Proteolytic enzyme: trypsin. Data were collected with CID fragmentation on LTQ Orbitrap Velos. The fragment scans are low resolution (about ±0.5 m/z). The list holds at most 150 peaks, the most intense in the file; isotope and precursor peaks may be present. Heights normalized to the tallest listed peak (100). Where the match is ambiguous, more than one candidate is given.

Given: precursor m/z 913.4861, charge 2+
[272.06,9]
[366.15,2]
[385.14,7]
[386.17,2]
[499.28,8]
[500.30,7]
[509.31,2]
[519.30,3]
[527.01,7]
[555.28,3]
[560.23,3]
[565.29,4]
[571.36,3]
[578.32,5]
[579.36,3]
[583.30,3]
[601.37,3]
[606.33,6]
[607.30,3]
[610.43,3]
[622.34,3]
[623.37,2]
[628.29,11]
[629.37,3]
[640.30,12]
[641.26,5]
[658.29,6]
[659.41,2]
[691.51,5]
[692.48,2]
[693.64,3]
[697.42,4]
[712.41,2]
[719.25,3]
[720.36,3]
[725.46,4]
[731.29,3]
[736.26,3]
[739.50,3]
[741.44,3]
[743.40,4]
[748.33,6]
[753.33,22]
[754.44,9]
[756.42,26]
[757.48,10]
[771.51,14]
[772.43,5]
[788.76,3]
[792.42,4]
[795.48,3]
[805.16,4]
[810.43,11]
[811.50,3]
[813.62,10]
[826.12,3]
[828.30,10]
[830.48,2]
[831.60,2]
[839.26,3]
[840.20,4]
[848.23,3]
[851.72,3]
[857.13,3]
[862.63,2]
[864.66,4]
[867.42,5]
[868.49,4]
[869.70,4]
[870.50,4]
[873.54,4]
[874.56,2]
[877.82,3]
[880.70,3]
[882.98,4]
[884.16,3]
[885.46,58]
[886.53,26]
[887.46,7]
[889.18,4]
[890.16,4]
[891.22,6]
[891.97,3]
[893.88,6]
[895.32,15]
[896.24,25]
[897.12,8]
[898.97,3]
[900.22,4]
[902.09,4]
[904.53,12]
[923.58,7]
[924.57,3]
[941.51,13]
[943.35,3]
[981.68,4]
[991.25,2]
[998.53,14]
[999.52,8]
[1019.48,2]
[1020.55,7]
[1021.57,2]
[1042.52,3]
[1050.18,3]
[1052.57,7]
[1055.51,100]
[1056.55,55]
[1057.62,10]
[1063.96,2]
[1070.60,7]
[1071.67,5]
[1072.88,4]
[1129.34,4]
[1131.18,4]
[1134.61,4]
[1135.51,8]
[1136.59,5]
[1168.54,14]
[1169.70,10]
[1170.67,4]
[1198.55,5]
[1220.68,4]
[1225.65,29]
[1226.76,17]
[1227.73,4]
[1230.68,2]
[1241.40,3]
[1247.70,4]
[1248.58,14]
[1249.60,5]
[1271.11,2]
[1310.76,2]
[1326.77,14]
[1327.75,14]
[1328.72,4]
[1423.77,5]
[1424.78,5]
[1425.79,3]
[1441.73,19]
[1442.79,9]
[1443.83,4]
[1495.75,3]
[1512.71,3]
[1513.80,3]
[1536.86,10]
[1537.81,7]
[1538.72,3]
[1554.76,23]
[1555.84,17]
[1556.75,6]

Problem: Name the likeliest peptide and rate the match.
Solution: ISIADTGIGIEQENLPR
Match probability: 99%

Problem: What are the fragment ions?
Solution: {"1055.51": "y9+", "885.46": "y7+", "1056.55": "y9+ iso1", "1225.65": "y11+", "886.53": "y7+ iso1", "756.42": "y6+", "1554.76": "b15+", "753.33": "b8-H2O+", "1441.73": "y13+ or b14+", "1226.76": "y11+ iso1", "1555.84": "b15+ iso1", "1168.54": "y10+", "998.53": "y8+", "1326.77": "y12+", "771.51": "b8+", "941.51": "b10+", "640.30": "b7-H2O+", "904.53": "precursor-H2O++", "810.43": "b9-H2O+", "628.29": "y5+", "1169.70": "y10+ iso1", "1536.86": "b15-H2O+", "828.30": "b9+", "757.48": "y6+ iso1", "813.62": "y15++", "754.44": "b8-H2O+ iso1", "272.06": "y2+", "499.28": "y4+", "999.52": "y8+ iso1", "1052.57": "b11-H2O+", "1070.60": "b11+", "923.58": "b10-H2O+", "658.29": "b7+", "772.43": "b8+ iso1", "867.42": "y7-H2O+", "1071.67": "b11+ iso1", "641.26": "b7-H2O+ iso1", "1198.55": "b12+", "811.50": "b9-H2O+ iso1", "583.30": "b6-H2O+", "1495.75": "y14-NH3+", "629.37": "y5+ iso1", "924.57": "b10-H2O+ iso1", "1513.80": "y14+ iso1", "1512.71": "y14+", "601.37": "b6+", "659.41": "b7+ iso1"}

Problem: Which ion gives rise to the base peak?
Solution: The ion at m/z 1055.51 is y9+, corresponding to the last 9 residues (GIEQENLPR), charge 1+.

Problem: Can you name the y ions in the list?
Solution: y2, y4, y5, y6, y7, y8, y9, y10, y11, y12, y14 and y15.

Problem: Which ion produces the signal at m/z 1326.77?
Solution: m/z 1326.77 is y12+: the last 12 residues (TGIGIEQENLPR), charge 1+.

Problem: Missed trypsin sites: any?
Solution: None.